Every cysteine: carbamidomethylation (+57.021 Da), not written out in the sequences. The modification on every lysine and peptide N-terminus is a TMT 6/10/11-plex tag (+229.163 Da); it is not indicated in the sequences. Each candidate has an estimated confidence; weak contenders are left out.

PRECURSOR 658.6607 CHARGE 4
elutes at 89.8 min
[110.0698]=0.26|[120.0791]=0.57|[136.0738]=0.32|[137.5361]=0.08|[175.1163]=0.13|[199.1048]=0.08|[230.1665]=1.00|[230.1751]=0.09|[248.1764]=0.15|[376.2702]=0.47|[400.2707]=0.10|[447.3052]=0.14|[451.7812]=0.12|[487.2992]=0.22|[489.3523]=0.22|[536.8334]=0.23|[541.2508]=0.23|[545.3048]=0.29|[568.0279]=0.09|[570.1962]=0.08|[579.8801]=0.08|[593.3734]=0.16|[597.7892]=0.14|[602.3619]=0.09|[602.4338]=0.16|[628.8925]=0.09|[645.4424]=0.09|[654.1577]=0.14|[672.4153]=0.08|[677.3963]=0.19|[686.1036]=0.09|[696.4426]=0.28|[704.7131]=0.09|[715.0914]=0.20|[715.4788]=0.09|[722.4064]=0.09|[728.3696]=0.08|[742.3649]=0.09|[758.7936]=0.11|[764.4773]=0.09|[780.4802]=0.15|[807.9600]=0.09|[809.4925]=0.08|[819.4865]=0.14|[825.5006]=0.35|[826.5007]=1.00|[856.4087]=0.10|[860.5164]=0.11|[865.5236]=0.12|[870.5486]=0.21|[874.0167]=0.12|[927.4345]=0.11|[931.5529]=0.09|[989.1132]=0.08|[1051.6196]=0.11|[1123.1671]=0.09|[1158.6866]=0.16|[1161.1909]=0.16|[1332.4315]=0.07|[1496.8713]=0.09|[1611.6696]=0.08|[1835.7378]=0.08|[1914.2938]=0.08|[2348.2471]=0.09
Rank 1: SIDKAVLASKAEELLK
Assignment confidence: almost certain, 99%
Elemental formula: C108[13C]16H215N23[15N]4O33 | Calculated mass: 2630.6394 Da | Precursor mass error: -9.7 ppm | Matched intensity: 38% | Bond coverage: 11 of 15 | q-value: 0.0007 | Source protein: Disks large-associated protein 2 (Dlgap2, Q8BJ42)
Peak annotations:
[110.0698]=0.26 [?]|[120.0791]=0.57 [?]|[136.0738]=0.32 [?]|[137.5361]=0.08 [?]|[175.1163]=0.13 [?]|[199.1048]=0.08 [?]|[230.1665]=1.00 [intact tag]|[230.1751]=0.09 [?]|[248.1764]=0.15 [?]|[376.2702]=0.47 [y1]|[400.2707]=0.10 [?]|[447.3052]=0.14 [?]|[451.7812]=0.12 [b4++]|[487.2992]=0.22 [b5++]|[489.3523]=0.22 [y2]|[536.8334]=0.23 [b6++]|[541.2508]=0.23 [?]|[545.3048]=0.29 [b3]|[568.0279]=0.09 [?]|[570.1962]=0.08 [?]|[579.8801]=0.08 [?]|[593.3734]=0.16 [b7++]|[597.7892]=0.14 [?]|[602.3619]=0.09 [?]|[602.4338]=0.16 [y3]|[628.8925]=0.09 [b8++]|[645.4424]=0.09 [?]|[654.1577]=0.14 [precursor-H2O++++]|[672.4153]=0.08 [?]|[677.3963]=0.19 [b13+++]|[686.1036]=0.09 [?]|[696.4426]=0.28 [y13+++]|[704.7131]=0.09 [?]|[715.0914]=0.20 [b14+++]|[715.4788]=0.09 [?]|[722.4064]=0.09 [?]|[728.3696]=0.08 [?]|[742.3649]=0.09 [?]|[758.7936]=0.11 [?]|[764.4773]=0.09 [?]|[780.4802]=0.15 [y10++]|[807.9600]=0.09 [?]|[809.4925]=0.08 [?]|[819.4865]=0.14 [?]|[825.5006]=0.35 [?]|[826.5007]=1.00 [?]|[856.4087]=0.10 [?]|[860.5164]=0.11 [y5]|[865.5236]=0.12 [y12++]|[870.5486]=0.21 [?]|[874.0167]=0.12 [?]|[927.4345]=0.11 [?]|[931.5529]=0.09 [y6]|[989.1132]=0.08 [?]|[1051.6196]=0.11 [?]|[1123.1671]=0.09 [?]|[1158.6866]=0.16 [?]|[1161.1909]=0.16 [?]|[1332.4315]=0.07 [?]|[1496.8713]=0.09 [?]|[1611.6696]=0.08 [?]|[1835.7378]=0.08 [?]|[1914.2938]=0.08 [?]|[2348.2471]=0.09 [?]

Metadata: Source organism: Mus musculus. The sample: run type: fraction series; material: striatum; mixed conditions: vehicle + L-dopa and sitagliptin + L-dopa; fraction: fraction 01. Peptides were generated by digestion with trypsin. MS/MS on Orbitrap Exploris 240, fragmentation by HCD.